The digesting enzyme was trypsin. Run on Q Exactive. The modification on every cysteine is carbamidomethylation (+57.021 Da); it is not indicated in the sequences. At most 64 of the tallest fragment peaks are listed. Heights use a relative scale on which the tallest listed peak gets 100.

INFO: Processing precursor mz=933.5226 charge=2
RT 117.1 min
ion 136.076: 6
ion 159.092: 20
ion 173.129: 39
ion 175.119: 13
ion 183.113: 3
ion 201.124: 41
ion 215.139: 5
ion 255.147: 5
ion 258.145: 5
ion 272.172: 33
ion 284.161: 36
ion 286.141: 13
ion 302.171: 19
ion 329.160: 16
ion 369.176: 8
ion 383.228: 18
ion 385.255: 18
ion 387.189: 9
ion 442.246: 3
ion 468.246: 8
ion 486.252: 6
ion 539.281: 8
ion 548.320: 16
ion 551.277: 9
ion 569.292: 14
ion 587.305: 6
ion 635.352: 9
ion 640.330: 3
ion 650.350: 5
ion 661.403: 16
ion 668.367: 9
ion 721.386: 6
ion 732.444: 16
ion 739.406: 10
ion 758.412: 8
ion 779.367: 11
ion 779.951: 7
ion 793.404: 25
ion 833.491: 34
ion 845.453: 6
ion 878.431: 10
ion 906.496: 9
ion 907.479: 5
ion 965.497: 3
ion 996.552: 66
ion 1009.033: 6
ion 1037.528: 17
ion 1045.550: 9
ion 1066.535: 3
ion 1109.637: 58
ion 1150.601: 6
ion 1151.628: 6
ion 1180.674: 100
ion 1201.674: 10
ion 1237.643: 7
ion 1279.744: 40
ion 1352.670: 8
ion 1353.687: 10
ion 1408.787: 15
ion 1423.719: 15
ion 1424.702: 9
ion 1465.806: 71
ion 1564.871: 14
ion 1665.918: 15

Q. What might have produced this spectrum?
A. TVTVGEVALYTALYLPR (99%)

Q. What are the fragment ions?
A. 136.076 Imm-Y | 173.129 a2+ | 175.119 y1+ | 183.113 b2-H2O+ | 201.124 b2+ | 255.147 y2-NH3+ | 258.145 int. TVG | 272.172 y2+ | 284.161 b3-H2O+ | 286.141 int. VGE | 302.171 b3+ | 383.228 b4-H2O+ | 385.255 y3+ | 387.189 int. TVGE | 548.320 y4+ | 569.292 b6-H2O+ | 587.305 b6+ | 661.403 y5+ | 668.367 b7-H2O+ | 732.444 y6+ | 739.406 b8-H2O+ | 833.491 y7+ | 996.552 y8+ | 1109.637 y9+ | 1180.674 y10+ | 1279.744 y11+ | 1408.787 y12+ | 1465.806 y13+ | 1564.871 y14+ | 1665.918 y15+

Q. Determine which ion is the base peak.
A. The peak at m/z 1180.674 comes from y10+, that is, the last 10 residues (ALYTALYLPR), charge 1+.